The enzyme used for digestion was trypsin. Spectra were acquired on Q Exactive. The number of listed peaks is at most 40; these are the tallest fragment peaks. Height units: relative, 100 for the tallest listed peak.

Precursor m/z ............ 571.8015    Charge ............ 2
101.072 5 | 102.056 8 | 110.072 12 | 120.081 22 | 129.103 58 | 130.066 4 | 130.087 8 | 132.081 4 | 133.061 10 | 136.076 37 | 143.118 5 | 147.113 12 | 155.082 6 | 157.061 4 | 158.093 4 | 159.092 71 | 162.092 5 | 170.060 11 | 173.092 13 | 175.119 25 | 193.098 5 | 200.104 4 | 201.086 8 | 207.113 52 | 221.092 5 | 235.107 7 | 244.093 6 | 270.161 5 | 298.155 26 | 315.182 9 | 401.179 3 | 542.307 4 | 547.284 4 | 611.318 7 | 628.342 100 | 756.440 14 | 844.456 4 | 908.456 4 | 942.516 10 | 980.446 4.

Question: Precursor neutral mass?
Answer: In daltons, 1141.588, from (m/z − 1.00728) × 2.

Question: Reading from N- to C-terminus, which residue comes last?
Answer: R, arginine.

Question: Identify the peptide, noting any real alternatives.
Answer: AEWKPLNER [99%]

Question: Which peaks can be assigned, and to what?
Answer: 175.119: y(1) | 628.342: y(5) | 756.440: y(6) | 942.516: y(7) | 201.086: b(2) | 158.093: y(1)-NH3 | 401.179: y(3)-NH3 | 611.318: y(5)-NH3 | 173.092: a(2) | 244.093: int(NE) | 315.182: int(WK) | 102.056: immonium E | 159.092: immonium W

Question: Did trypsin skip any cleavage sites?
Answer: None.

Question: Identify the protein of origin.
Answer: Protein translocase subunit SecA (secA, Q7WFT1), residues 546 to 554.

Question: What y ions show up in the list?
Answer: y1, y5, y6 and y7.

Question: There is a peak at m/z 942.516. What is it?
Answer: m/z: 942.516 | Ion: y(7) | Description: the last 7 residues (WKPLNER), charge 1+